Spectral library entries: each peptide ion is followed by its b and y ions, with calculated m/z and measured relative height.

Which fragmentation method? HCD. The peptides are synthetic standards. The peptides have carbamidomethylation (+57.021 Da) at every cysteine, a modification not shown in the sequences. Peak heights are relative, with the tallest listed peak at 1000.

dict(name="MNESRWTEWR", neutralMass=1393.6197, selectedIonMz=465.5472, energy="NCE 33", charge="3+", peakList=[(175.119,122,"y1"),(246.091,43,"b2"),(361.198,378,"y2"),(375.133,3,"b3"),(467.238,23,"y6++"),(490.241,62,"y3"),(510.754,346,"y7++"),(575.275,317,"y8++"),(591.289,77,"y4"),(618.266,6,"b5"),(632.297,1000,"y9++"),(777.368,68,"y5"),(905.393,6,"b7")])

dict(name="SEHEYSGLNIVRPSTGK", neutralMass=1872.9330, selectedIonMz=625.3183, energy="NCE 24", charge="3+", peakList=[(147.113,214,"y1"),(217.082,173,"b2"),(354.141,288,"b3"),(483.183,427,"b4"),(486.285,133,"y9++"),(571.338,173,"y11++"),(614.854,375,"y12++"),(646.247,139,"b5"),(693.344,213,"b12++"),(696.386,1000,"y13++"),(744.436,221,"y7"),(760.907,817,"y14++"),(829.436,292,"y15++"),(835.910,121,"b15++"),(864.421,164,"b16++"),(1017.427,216,"b9")])

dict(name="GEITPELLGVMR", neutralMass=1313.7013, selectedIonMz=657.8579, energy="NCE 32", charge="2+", peakList=[(175.119,72,"y1"),(187.071,172,"b2"),(300.155,149,"b3"),(306.159,31,"y2"),(401.203,178,"b4"),(405.228,12,"y3"),(457.760,272,"y8++"),(462.249,155,"y4"),(508.284,81,"y9++"),(575.333,109,"y5"),(688.417,130,"y6"),(817.460,79,"y7"),(914.513,1000,"y8"),(1015.560,182,"y9"),(1128.645,44,"y10")])

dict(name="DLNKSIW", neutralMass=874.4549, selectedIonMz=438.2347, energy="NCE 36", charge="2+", peakList=[(205.097,1000,"y1"),(229.118,369,"b2"),(318.181,118,"y2"),(343.161,175,"b3"),(471.256,157,"b4"),(533.308,126,"y4"),(558.288,410,"b5"),(647.351,188,"y5"),(671.372,34,"b6")])